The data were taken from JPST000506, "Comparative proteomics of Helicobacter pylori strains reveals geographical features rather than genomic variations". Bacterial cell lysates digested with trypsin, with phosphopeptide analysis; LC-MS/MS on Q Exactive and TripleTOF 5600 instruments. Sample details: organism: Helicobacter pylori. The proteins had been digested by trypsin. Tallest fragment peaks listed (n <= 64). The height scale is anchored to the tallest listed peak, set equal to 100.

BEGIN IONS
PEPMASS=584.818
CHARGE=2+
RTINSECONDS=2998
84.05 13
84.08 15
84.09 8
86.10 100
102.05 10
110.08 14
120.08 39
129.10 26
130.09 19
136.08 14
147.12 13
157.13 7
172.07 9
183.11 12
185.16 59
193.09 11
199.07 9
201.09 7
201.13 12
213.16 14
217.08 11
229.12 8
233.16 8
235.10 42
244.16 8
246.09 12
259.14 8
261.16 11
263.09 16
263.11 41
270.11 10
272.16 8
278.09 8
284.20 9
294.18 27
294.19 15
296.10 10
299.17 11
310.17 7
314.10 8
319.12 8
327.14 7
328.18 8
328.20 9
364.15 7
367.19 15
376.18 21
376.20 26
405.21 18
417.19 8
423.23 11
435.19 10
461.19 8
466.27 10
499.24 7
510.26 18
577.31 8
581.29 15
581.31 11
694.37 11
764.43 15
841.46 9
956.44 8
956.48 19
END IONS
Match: VIDFLASEFK (99%)
Share of listed intensity explained: 47%; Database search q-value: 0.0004
Peak labels: 84.05 immonium E-H2O | 86.10 immonium L/I | 102.05 immonium E | 120.08 immonium F | 129.10 y1-H2O | 130.09 y1-NH3 | 147.12 y1 | 185.16 a2 | 213.16 b2 | 272.16 LAS internal | 294.18 y2 | 310.17 b3-H2O | 328.18 b3 | 364.15 SEF internal | 405.21 y3-H2O | 423.23 y3 | 435.19 ASEF internal | 510.26 y4 | 581.29 y5 | 694.37 y6 | 841.46 y7 | 956.48 y8